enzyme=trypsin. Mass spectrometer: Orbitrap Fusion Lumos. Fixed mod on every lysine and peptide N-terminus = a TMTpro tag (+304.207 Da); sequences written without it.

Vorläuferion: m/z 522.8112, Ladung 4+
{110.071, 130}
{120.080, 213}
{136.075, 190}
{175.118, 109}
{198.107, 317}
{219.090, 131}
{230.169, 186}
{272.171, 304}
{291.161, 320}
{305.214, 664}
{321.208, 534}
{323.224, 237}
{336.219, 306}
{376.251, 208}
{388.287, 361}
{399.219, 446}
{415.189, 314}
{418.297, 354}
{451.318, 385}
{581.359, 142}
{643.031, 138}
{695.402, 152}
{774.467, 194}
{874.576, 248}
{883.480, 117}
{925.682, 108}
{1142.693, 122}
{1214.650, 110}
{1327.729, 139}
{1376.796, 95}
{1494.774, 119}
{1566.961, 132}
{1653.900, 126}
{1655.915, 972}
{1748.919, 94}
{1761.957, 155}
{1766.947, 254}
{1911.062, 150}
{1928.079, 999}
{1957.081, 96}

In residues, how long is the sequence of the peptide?
12 residues long.

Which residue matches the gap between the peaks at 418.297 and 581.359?
The spacing of 163.062 matches tyrosine (Y), whose residue mass is 163.063.

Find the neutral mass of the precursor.
Neutral mass = 4 × (m/z − 1.00728) = 2087.216 Da.

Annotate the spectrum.
Imm-F (120.080) | Imm-Y (136.075) | whole tag (305.214) | b1 (418.297) | y1 (451.318) | b2 (581.359) | b3 (695.402) | y5 (874.576) | y7-NH3 (1142.693) | b7 (1214.650) | b8 (1327.729) | y9-NH3 (1376.796) | y11-NH3 (1653.900)

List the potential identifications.
IYNSFRELPGRK (99%)